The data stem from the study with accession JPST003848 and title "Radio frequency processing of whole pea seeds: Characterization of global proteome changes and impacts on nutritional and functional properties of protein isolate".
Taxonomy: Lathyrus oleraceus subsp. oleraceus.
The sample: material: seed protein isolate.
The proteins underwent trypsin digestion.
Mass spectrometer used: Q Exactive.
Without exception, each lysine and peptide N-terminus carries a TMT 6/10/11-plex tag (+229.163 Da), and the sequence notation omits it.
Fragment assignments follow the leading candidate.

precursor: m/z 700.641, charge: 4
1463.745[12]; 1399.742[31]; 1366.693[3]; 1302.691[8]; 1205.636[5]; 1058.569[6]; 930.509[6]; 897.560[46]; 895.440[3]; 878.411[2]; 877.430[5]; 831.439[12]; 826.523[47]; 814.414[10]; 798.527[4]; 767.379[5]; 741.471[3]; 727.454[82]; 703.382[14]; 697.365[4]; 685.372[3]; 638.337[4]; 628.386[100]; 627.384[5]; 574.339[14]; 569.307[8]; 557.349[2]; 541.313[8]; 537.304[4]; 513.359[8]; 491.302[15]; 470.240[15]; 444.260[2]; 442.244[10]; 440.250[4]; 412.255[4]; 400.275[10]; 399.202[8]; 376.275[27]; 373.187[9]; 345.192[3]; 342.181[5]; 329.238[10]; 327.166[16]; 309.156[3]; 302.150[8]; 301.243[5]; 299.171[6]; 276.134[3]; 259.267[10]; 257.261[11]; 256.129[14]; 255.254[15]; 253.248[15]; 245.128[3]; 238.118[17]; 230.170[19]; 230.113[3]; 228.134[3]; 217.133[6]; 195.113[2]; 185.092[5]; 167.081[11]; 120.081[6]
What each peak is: y1 +K = 376.275, y2 +D = 491.302, y3 +M(+15.99) = 638.337, y4 +E = 767.379, y5 +Q = 895.440, y10 = 1366.693, y11 +P = 1463.745, b1 +V = 329.238, b2 +A = 400.275, b3 +L = 513.359, b4 +D = 628.386, b5 +V = 727.454, b6 +V = 826.523, b7 +A = 897.560, y3-CH4SO = 574.339, y4-CH4SO = 703.382, y5-CH4SO = 831.439, y5-H2O = 877.430, y5-NH3 = 878.411, y6-CH4SO = 930.509, y8-CH4SO = 1058.569, y9-CH4SO = 1205.636, y10-CH4SO = 1302.691, y11-CH4SO = 1399.742, a1 = 301.243, a6 = 798.527, PS-H2O internal = 167.081, PS internal = 185.092, PP internal = 195.113, PF-CO internal = 217.133, VQ internal = 228.134, SAA internal = 230.113, APS-H2O internal = 238.118, PF internal = 245.128, APS internal = 256.129, FGA internal = 276.134, AVQ internal = 299.171, PFG internal = 302.150, APSA internal = 327.166, PPF internal = 342.181, PFGA internal = 373.187, PPFG internal = 399.202, PSAAL internal = 440.250, PPFGA internal = 470.240, PSAALP internal = 537.304, PPFGAV internal = 569.307, immonium F = 120.081, whole tag = 230.170
Sequence: VALDVVAPSAALPPFGAVQEM(+15.99)DK
Conf.: 99%
Theoretical neutral mass: 2798.5294 Da
Backbone bonds with an ion: 14 of 22
Organism: Pisum sativum
Measured neutral mass: 2798.535 Da